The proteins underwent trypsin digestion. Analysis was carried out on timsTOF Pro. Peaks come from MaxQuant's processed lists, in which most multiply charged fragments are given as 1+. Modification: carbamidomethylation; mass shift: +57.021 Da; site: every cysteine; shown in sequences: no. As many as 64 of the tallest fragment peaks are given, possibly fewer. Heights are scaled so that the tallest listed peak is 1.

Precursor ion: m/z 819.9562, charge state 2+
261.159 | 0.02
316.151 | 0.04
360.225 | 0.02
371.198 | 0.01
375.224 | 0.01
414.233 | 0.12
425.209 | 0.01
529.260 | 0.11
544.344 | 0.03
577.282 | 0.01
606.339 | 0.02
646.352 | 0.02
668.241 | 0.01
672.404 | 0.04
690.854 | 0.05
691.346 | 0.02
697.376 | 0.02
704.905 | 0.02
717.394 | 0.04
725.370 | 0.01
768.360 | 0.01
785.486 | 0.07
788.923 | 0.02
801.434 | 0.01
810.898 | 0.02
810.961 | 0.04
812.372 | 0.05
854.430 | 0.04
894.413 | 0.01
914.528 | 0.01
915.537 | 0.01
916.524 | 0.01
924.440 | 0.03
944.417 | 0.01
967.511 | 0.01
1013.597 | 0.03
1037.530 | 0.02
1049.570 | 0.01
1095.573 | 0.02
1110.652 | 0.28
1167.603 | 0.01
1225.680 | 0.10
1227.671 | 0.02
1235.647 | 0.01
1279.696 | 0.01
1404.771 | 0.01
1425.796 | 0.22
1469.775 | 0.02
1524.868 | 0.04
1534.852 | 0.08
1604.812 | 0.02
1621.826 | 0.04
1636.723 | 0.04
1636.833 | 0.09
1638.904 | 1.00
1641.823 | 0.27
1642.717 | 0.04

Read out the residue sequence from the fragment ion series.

The precursor m/z of 819.9562 at charge 2+ translates to a neutral mass of 1637.898 Da.

The y series is read from the C-terminus and starts from water plus a proton (19.018):
y2 261.159: +242.141 = maybe E + L/I, or K + N; order not shown
y3 360.225: +99.066 = V
y5 544.344: +184.119 = maybe A + L/I; order not shown
y6 672.404: +128.060 = Q
y7 785.486: +113.082 = L/I
y8 914.528: +129.042 = E
y9 1013.597: +99.069 = V
y10 1110.652: +97.055 = P
y11 1225.680: +115.028 = D
y 1425.796: +200.116 = maybe L/I + S, or T + V; order not shown
y 1524.868: +99.072 = V
Remainder from the last y ion to MH+: 114.04 = N

b-ion series, N-terminus onward, starting at 1.007 (a proton):
b 414.233: +413.226 = an unassigned stretch
b 529.260: +115.027 = D
b 725.370: +196.110 = maybe P + V; order not shown
b 854.430: +129.060 = E
b 967.511: +113.081 = L/I
b 1095.573: +128.062 = Q
b 1279.696: +184.123 = maybe A + L/I; order not shown
From the last b ion to the whole peptide (MH+ - H2O): 341.20 = an unassigned stretch

Result: NV[gap 200.116]DPVELQ[gap 184.123]V[gap 242.141], incomplete where a mass is shown. L = Leu or Ile.

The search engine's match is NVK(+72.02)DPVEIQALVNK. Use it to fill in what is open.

The gap of 200.116 is K(+72.02), calculated 200.116.
The gap of 184.123 is AL, calculated 184.121.
The gap of 242.141 is NK, calculated 242.138.
Peptide mass: 1637.899 Da (calculated).

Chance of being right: 0.90
Marked peaks: y2 261.159 | y3 360.225 | y5 544.344 | y6 672.404 | y7 785.486 | y8 914.528 | y9 1013.597 | y10 1110.652 | y11 1225.680 | y12 1425.796 | y13 1524.868 | b3 414.233 | b4 529.260 | b6 725.370 | b7 854.430 | b8 967.511 | b9 1095.573 | b11 1279.696 | parent-H2O²⁺ 810.961 | parent 1638.904 | y8 iso1 915.537